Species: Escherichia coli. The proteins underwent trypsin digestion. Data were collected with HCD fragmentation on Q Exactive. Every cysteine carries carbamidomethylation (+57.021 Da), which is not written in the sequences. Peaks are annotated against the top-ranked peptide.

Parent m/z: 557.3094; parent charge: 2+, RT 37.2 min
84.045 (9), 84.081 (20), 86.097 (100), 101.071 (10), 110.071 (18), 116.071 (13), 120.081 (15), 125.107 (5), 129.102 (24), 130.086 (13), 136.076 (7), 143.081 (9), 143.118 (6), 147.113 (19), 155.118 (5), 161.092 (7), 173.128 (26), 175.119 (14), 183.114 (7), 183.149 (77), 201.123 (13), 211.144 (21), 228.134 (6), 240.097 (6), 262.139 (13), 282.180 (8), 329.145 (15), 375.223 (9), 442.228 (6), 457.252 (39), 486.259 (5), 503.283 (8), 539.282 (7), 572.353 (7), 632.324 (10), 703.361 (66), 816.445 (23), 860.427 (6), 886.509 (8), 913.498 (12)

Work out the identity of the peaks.
147.113 y1, 262.139 y2, 375.223 y3, 503.283 y4, 632.324 y5, 703.361 y6, 816.445 y7, 913.498 y8, 457.252 y8++, 201.123 b2, 129.102 y1-H2O, 130.086 y1-NH3, 486.259 y4-NH3, 183.114 b2-H2O, 173.128 a2, 183.149 internal PI-CO, 211.144 internal PI, 282.180 internal PIA, 329.145 internal AEQ, 442.228 internal IAEQ, 539.282 internal PIAEQ, 84.045 immonium E-H2O, 84.081 immonium K-NH3, 86.097 immonium L/I, 101.071 immonium Q

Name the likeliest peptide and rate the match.
LSPIAEQLDK (99%)

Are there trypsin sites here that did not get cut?
Count: 0.

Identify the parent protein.
Cytosol aminopeptidase (pepA, P68768), residues 28 to 37.

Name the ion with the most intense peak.
The signal at m/z 86.097 corresponds to immonium L/I, namely the immonium ion of leucine or isoleucine.